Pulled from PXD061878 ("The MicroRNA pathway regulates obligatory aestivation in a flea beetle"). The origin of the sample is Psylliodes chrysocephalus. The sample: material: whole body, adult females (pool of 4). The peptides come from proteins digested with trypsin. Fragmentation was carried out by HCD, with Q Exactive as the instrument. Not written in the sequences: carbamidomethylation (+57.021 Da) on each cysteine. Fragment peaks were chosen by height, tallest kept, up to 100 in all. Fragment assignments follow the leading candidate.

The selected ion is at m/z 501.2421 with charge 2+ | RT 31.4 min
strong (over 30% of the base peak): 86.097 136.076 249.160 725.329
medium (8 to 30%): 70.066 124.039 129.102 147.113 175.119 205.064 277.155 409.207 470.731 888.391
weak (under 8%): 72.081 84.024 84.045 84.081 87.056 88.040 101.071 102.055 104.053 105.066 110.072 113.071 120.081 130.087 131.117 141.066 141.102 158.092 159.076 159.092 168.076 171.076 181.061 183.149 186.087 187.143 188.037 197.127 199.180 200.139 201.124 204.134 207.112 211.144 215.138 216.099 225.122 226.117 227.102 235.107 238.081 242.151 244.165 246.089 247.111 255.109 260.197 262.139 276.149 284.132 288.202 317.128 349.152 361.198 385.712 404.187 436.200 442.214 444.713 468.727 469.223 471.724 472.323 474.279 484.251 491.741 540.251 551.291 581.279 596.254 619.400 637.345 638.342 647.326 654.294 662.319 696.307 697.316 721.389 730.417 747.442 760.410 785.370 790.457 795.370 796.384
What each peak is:
- y1, 147.113
- y2, 262.139
- y3, 409.207
- y4, 540.251
- y5, 654.294
- y6, 725.329
- y7, 888.391
- b2, 277.155
- y1-H2O, 129.102
- y1-NH3, 130.087
- a2, 249.160
- internal AN-CO, 158.092
- internal AN, 186.087
- internal YA-CO, 207.112
- internal YA, 235.107
- internal NM, 246.089
- internal ANM, 317.128
- internal YAN, 349.152
- Imm-K-NH3, 84.081
- Imm-L/I, 86.097
- Imm-N, 87.056
- Imm-D, 88.040
- Imm-M, 104.053
- Imm-F, 120.081
- Imm-Y, 136.076
Proposed peptides: {"IYANMFDK": 0.99}
Chemical formula: C46H68N10O13S
Error: +0.8 ppm
Explained intensity: 58%
Protein: peptidylprolyl isomerase (PSYICH_LOCUS13431, A0A9P0D420)
Location: 533-540
Precursor neutral mass: 1000.470 Da
Stretches of unproven order: none